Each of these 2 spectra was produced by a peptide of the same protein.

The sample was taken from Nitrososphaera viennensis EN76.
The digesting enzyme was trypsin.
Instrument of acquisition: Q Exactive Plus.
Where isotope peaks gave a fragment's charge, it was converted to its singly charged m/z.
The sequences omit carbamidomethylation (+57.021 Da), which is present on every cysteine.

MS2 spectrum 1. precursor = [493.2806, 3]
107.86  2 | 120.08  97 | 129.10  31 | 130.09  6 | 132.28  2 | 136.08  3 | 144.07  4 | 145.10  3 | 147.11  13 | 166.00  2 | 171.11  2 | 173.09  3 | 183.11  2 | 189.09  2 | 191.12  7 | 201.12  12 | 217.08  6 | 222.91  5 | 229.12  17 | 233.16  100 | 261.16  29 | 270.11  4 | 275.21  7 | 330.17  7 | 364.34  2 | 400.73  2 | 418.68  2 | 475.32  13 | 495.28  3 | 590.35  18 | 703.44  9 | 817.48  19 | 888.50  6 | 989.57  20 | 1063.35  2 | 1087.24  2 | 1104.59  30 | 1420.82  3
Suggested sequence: IFLDTANLDSIKK
Estimated probability: 99%
Other candidates: none
Fragment annotation:
107.86  2 unassigned | 120.08  97 imm(F) | 129.10  31 y1-H2O | 130.09  6 y1-NH3 | 132.28  2 unassigned | 136.08  3 unassigned | 144.07  4 unassigned | 145.10  3 internal TA-CO | 147.11  13 y1 | 166.00  2 unassigned | 171.11  2 unassigned | 173.09  3 internal TA | 183.11  2 internal SI-H2O | 189.09  2 internal DT-CO | 191.12  7 unassigned | 201.12  12 internal SI | 217.08  6 internal DT | 222.91  5 unassigned | 229.12  17 internal LD | 233.16  100 a2 | 261.16  29 b2 | 270.11  4 unassigned | 275.21  7 y2 | 330.17  7 internal LDT | 364.34  2 unassigned | 400.73  2 y7-NH3²⁺ | 418.68  2 unassigned | 475.32  13 y4 | 495.28  3 y9²⁺ | 590.35  18 y5 | 703.44  9 y6 | 817.48  19 y7 | 888.50  6 unassigned | 989.57  20 y9 | 1063.35  2 unassigned | 1087.24  2 unassigned | 1104.59  30 y10 | 1420.82  3 unassigned

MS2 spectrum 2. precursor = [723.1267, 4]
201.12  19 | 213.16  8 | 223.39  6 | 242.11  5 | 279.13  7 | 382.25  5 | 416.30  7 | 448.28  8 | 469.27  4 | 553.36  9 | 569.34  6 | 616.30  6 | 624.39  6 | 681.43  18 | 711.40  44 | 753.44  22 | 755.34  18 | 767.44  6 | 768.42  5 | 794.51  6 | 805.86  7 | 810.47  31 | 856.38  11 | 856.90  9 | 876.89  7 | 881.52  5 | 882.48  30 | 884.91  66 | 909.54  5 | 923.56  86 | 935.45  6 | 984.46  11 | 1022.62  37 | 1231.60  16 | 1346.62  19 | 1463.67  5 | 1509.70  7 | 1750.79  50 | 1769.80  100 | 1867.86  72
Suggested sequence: IVKGPVSLEVVGTTYDSMMEEAHRLK
Estimated probability: 99%
Other candidates: none
Fragment annotation:
201.12  19 internal SL | 213.16  8 b2 | 223.39  6 unassigned | 242.11  5 unassigned | 279.13  7 unassigned | 382.25  5 unassigned | 416.30  7 y3 | 448.28  8 unassigned | 469.27  4 unassigned | 553.36  9 y4 | 569.34  6 unassigned | 616.30  6 y10²⁺ | 624.39  6 y5 | 681.43  18 b7 | 711.40  44 unassigned | 753.44  22 y6 | 755.34  18 y12²⁺ | 767.44  6 unassigned | 768.42  5 unassigned | 794.51  6 b8 | 805.86  7 y13²⁺ | 810.47  31 unassigned | 856.38  11 y14²⁺ | 856.90  9 unassigned | 876.89  7 unassigned | 881.52  5 unassigned | 882.48  30 y7 | 884.91  66 y15²⁺ | 909.54  5 unassigned | 923.56  86 b9 | 935.45  6 unassigned | 984.46  11 unassigned | 1022.62  37 b10 | 1231.60  16 y10 | 1346.62  19 y11 | 1463.67  5 unassigned | 1509.70  7 y12 | 1750.79  50 y15-H2O | 1769.80  100 unassigned | 1867.86  72 y16

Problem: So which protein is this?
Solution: Probable transaldolase (tal, A0A060HKM8).

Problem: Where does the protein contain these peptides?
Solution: IFLDTANLDSIKK (3-15), IVKGPVSLEVVGTTYDSMMEEAHRLK (49-74).

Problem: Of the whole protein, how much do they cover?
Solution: Residue count: 39 covered of 221 total (18%).